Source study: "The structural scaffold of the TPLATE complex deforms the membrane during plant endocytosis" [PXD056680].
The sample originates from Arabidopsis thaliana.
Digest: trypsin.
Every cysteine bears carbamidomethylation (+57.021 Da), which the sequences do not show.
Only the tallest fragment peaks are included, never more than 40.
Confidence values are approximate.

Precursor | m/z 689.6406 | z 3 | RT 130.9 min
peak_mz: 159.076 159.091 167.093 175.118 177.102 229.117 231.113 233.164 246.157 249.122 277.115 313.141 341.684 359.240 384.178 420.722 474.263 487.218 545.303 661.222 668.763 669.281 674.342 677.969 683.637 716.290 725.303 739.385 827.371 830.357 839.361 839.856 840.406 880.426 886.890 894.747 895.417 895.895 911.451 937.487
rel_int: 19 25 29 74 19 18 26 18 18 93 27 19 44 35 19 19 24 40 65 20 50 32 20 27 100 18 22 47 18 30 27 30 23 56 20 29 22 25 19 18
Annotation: 159.076 is internal TG | 175.118 is y1 | 229.117 is internal LD | 246.157 is y2 | 249.122 is a2 | 277.115 is b2 | 341.684 is y6^2+ | 359.240 is y3 | 420.722 is y8^2+ | 474.263 is y4 | 487.218 is b4-H2O | 545.303 is y5 | 668.763 is y13^2+ | 683.637 is precursor-H2O^3+ | 716.290 is y14-H2O^2+ | 725.303 is y14^2+ | 739.385 is y7 | 830.357 is y16-H2O^2+ | 839.361 is y16^2+ | 839.856 is y16^2+ 13C | 886.890 is y17-H2O^2+ | 895.895 is y17^2+ | 911.451 is y9
Peptide call: EFLDLIDAADATGHADIAR with an iron(III) ion in place of three protons (+52.911 Da) (unlocalised) (0.90)
Observed mass: 2065.900 Da